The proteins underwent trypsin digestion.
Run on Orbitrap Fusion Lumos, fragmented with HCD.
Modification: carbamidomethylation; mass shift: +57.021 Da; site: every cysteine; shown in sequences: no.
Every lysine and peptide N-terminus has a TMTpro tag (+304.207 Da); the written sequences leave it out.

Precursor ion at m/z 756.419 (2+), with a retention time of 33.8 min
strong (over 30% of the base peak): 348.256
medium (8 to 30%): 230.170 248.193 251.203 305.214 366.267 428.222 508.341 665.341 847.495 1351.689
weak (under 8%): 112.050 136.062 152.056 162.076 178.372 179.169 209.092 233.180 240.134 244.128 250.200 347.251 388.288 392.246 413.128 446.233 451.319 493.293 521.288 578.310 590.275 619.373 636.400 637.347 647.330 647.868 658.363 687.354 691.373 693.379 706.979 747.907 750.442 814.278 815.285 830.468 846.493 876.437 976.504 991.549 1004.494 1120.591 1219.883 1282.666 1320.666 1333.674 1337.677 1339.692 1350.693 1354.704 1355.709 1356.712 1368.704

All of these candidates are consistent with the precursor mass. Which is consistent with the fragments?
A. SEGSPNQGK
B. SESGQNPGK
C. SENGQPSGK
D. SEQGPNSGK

Choice A (SEGSPNQGK).

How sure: 0.99
Fragment ions: [(305.214, "tag ion"), (392.246, "b1"), (451.319, "y1"), (493.293, "a2"), (508.341, "y2"), (521.288, "b2"), (578.310, "b3"), (619.373, "y3-NH3"), (636.400, "y3"), (637.347, "a4"), (647.330, "b4-H2O"), (665.341, "b4"), (747.907, "prec-NH3^2"), (750.442, "y4"), (830.468, "y5-NH3"), (847.495, "y5"), (876.437, "b6"), (976.504, "a7"), (991.549, "y7"), (1004.494, "b7"), (1120.591, "y8")]